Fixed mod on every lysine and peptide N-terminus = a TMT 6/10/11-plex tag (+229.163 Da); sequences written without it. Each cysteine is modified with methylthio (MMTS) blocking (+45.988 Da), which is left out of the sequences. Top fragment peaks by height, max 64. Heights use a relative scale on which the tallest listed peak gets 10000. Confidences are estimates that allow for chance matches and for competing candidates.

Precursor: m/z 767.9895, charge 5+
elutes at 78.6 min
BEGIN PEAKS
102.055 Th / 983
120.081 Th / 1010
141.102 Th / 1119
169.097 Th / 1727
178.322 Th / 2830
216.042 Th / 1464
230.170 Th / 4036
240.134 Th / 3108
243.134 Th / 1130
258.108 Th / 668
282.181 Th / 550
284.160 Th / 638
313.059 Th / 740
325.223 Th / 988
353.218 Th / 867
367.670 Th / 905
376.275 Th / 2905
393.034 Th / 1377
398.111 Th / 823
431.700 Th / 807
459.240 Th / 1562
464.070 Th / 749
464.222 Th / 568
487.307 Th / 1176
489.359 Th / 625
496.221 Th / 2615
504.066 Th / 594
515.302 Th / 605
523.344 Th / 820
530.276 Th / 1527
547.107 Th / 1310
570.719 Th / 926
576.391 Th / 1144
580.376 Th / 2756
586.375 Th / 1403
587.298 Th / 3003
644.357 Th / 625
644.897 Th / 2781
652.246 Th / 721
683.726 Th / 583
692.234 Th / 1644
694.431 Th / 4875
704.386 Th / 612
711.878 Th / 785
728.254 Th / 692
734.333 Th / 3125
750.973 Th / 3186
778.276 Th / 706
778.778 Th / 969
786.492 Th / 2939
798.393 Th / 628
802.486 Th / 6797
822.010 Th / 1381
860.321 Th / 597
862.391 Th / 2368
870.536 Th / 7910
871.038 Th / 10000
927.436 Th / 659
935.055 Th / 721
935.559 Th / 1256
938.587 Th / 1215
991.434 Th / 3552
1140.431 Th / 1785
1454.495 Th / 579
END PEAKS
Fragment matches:
376.275 → y1
489.359 → y2
576.391 → y3
353.218 → y4^2
802.486 → y5
580.376 → y6^2
644.897 → y7^2
694.431 → y8^2
750.973 → y9^2
786.492 → y10^2
822.010 → y11^2
870.536 → y12^2
935.055 → y13^2
459.240 → b2
530.276 → b3
587.298 → b4
734.333 → b5
862.391 → b6
991.434 → b7
1140.431 → b8
1454.495 → b10
798.393 → b6-64
927.436 → b7-64
141.102 → PA-28 internal
169.097 → PA internal
240.134 → PAA internal
243.134 → LE internal
258.108 → QE internal
393.034 → CY(ph) internal
464.070 → CY(ph)A internal
487.307 → EK internal
586.375 → VEK internal
102.055 → Imm-E
216.042 → Imm-Y(ph)
230.170 → intact tag
871.038 → y12^2 13C
935.559 → y13^2 13C
Peptide candidates:
- NDAGM(ox)QECY(ph)ATLSVLEPAAIVEKPESIK	95%
Modified residues: oxidation on M5 and phosphorylation on Y9; Calculated mass: 3834.9103 Da; Share of listed intensity explained: 77%; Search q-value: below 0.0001; Taxon: Mus musculus; Neutral mass: 3834.911 Da

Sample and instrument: Source organism: Mus musculus. Recorded for this sample: strain: C57BL/6J; material: quadriceps muscle; extract: TiO2 phosphopeptide enrichment (acetyl-lysine flow-through); sex: female; mixed groups: young, aged, aged + Corylin, pooled reference. Protein digestion was performed with trypsin. Instrument used: Orbitrap Fusion Lumos.